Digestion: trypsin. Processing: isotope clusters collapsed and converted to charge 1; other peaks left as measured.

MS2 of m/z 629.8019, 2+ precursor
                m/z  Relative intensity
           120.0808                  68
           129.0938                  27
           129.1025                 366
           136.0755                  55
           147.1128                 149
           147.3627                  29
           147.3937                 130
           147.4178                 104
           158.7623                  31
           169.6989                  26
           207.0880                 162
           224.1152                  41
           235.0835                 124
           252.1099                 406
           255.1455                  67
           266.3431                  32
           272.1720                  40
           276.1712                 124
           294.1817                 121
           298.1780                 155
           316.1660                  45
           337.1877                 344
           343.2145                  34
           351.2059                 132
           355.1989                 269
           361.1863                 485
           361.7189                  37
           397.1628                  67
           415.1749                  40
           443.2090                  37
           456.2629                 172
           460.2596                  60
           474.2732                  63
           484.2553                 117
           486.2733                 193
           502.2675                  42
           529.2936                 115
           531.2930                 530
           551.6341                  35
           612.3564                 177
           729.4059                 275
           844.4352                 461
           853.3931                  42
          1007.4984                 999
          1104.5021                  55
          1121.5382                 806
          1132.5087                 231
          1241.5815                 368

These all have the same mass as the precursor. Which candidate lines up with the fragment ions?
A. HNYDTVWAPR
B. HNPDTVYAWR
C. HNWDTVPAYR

Option A: HNYDTVWAPR.

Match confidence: very high
Annotated peaks: [(272.1720, "y2"), (343.2145, "y3"), (529.2936, "y4"), (729.4059, "y6"), (844.4352, "y7"), (1007.4984, "y8"), (1121.5382, "y9"), (252.1099, "b2"), (415.1749, "b3"), (255.1455, "y2-NH3"), (1104.5021, "y9-NH3"), (235.0835, "b2-NH3"), (397.1628, "b3-H2O"), (224.1152, "a2"), (136.0755, "immonium Y")]